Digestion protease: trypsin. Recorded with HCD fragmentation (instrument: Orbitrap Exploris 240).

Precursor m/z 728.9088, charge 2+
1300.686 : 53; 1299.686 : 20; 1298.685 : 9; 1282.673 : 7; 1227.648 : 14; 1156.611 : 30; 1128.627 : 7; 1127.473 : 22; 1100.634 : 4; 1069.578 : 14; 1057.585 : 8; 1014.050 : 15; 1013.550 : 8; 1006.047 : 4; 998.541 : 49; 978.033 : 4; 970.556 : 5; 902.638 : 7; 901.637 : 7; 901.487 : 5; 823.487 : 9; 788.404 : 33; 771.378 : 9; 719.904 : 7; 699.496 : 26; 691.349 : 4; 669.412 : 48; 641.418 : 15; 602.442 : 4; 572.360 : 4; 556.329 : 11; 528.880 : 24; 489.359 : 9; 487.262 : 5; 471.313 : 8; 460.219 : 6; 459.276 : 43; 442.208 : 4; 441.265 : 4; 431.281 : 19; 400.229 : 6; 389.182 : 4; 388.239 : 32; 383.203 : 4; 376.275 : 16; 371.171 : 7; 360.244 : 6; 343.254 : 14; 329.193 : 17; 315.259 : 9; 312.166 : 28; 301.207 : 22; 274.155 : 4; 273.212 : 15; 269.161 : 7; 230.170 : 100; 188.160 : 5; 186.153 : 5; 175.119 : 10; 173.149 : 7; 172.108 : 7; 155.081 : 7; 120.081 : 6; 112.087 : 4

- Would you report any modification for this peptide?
  Yes, record a TMT 6/10/11-plex tag on the N-terminus.

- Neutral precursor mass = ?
  In daltons, 1455.803, from (m/z − 1.00728) × 2.

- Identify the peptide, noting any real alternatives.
  [TMT6plex]-ASAPLPGFSAPGR
Confidence in the match: 99%
Other possibilities: none in contention

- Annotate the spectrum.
  175.119: y1, 329.193: y3, 400.229: y4, 487.262: y5, 691.349: y7, 788.404: y8, 901.487: y9, 998.541: y10, 1069.578: y11, 1156.611: y12, 301.207: b1, 388.239: b2, 459.276: b3, 556.329: b4, 669.412: b5, 823.487: b7, 970.556: b8, 1057.585: b9, 1128.627: b10, 312.166: y3-17, 383.203: y4-17, 771.378: y8-17, 441.265: b3-18, 273.212: a1, 360.244: a2, 431.281: a3, 641.418: a5, 1100.634: a10, 719.904: precursor-18(2+), 155.081: int. PG, 389.182: int. PGFS, 460.219: int. PGFSA, 112.087: Imm-R-17, 120.081: Imm-F, 230.170: intact tag